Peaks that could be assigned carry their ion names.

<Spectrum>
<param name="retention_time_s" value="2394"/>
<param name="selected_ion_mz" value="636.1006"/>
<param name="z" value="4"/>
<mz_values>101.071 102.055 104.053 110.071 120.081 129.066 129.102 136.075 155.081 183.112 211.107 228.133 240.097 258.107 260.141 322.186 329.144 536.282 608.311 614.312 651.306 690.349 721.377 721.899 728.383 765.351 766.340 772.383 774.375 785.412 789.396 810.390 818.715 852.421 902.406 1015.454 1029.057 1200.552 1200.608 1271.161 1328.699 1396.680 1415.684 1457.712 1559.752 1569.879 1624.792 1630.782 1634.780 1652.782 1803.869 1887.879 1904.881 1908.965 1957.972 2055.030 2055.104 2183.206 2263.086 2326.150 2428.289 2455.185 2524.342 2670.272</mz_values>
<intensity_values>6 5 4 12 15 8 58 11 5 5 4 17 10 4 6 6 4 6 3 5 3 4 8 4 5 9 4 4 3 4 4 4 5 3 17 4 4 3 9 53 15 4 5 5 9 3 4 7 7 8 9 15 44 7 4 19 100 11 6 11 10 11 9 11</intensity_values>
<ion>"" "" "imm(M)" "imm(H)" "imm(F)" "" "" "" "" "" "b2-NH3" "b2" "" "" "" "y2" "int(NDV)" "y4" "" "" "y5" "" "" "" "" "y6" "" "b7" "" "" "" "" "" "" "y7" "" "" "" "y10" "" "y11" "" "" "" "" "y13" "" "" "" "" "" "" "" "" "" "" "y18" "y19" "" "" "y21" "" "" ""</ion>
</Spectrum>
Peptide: LNMKPGMSLKIKGKIHNDVDRF [0.99]
Mods: none; Molecular formula: C112H189N33O30S2; Theoretical neutral mass: 2540.3720 Da; Precursor error: +0.5 ppm; Protein: Galectin-2 (Lgals2, Q9CQW5); Residues: 10-31; Order taken from the database: P5-M7, S8-L9, K10-I11, G13-I15, V19-D20, R21-F22

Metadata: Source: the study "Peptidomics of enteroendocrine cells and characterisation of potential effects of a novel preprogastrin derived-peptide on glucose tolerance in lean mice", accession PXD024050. The sample material stems from Mus musculus. Enzyme field: none; sample not digested. MS instrument: Q Exactive.